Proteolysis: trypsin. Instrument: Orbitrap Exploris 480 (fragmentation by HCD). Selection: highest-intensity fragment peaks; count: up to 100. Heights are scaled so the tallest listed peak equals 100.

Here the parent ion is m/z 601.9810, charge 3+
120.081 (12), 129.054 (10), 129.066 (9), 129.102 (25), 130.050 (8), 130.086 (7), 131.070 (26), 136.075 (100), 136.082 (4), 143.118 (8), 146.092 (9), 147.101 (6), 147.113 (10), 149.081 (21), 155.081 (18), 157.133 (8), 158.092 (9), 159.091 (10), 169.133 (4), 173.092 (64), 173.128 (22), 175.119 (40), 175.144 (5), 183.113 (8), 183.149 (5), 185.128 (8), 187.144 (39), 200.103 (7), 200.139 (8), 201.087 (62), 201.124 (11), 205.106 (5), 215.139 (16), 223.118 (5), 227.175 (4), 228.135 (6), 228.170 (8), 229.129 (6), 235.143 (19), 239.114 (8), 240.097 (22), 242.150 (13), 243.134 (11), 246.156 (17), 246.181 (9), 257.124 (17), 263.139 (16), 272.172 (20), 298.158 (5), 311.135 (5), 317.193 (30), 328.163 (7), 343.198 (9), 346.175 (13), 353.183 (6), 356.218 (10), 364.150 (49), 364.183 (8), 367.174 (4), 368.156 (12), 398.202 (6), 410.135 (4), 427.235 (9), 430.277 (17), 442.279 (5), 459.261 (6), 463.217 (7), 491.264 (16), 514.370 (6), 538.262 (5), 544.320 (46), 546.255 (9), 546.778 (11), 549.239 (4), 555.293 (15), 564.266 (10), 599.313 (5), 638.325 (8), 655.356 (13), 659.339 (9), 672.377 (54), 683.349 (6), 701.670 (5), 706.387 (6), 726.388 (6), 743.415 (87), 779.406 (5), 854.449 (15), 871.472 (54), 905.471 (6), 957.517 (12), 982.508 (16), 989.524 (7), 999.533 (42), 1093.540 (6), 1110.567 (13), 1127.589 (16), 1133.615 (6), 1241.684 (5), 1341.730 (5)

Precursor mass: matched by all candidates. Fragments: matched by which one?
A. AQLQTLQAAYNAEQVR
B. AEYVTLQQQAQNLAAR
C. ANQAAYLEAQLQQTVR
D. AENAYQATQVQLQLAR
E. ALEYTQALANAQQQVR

Candidate B. The number of matched b and y ions is 2 for A, 15 for B, 1 for C, 4 for D and 2 for E.

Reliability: almost certain, 99%
Annotated peaks:
- y1, 175.119
- y2, 246.156
- y3, 317.193
- y4, 430.277
- y5, 544.320
- y6, 672.377
- y7, 743.415
- y8, 871.472
- y9, 999.533
- y10, 1127.589
- y12, 1341.730
- b2, 201.087
- b3, 364.150
- b4, 463.217
- b5, 564.266
- y1-NH3, 158.092
- y2-NH3, 229.129
- y6-NH3, 655.356
- y7-NH3, 726.388
- y8-NH3, 854.449
- y9-NH3, 982.508
- y10-NH3, 1110.567
- b5-H2O, 546.255
- b6-H2O, 659.339
- a2, 173.092
- int LA-CO, 157.133
- int VT-CO, 173.128
- int VT-H2O, 183.113
- int LA, 185.128
- int TL-CO, 187.144
- int QA, 200.103
- int NL-CO, 200.139
- int VT, 201.124
- int TL, 215.139
- int NL, 228.135
- int YV-CO, 235.143
- int LQ, 242.150
- int QQ, 257.124
- int YV, 263.139
- int QQA, 328.163
- int TLQ, 343.198
- immonium Y, 136.075